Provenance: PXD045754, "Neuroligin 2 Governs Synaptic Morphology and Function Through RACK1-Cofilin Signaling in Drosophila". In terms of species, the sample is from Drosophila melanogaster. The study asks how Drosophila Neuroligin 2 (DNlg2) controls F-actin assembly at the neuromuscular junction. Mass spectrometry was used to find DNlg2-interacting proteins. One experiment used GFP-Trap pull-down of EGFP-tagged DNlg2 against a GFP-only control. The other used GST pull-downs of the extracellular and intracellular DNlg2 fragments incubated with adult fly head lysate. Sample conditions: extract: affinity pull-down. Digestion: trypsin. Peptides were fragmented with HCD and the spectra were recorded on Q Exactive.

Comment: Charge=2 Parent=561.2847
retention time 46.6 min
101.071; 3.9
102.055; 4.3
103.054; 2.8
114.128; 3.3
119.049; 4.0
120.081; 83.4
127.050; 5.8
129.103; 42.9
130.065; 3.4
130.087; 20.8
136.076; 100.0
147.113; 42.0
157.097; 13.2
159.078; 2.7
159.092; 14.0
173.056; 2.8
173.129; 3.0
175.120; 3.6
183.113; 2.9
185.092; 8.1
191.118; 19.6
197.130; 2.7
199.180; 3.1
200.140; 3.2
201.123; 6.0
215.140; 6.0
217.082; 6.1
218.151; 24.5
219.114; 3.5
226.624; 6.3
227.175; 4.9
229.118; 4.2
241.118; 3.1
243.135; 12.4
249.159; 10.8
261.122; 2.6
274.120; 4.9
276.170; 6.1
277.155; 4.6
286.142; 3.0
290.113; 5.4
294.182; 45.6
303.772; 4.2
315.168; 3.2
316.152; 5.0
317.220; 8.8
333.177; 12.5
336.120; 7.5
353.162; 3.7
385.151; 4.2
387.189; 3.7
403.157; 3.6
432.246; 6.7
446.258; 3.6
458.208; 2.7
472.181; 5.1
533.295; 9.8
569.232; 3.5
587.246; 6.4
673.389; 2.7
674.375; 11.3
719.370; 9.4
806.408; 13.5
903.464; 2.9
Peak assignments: {"147.113": "y1", "218.151": "y2", "317.220": "y3", "446.258": "y4", "533.295": "y5", "719.370": "y6", "806.408": "y7", "903.464": "y8", "219.114": "b2", "129.103": "y1-H2O", "130.087": "y1-NH3", "200.140": "y2-H2O", "201.123": "y2-NH3", "191.118": "a2", "316.152": "int(SEV)", "387.189": "int(SEVA)", "458.208": "int(PSWS)", "587.246": "int(PSWSE)", "102.055": "imm(E)", "120.081": "imm(F)", "159.092": "imm(W)"}
Proposed peptide: FAPSWSEVAK, 0.99
Modifications: none; Theoretical neutral mass: 1120.5553 Da; Mass error: -0.4 ppm; Matched intensity: 48%; Backbone bonds with an ion: 8 of 9; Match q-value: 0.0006; Measured neutral mass: 1120.555 Da; Order not shown by the fragments: F1-A2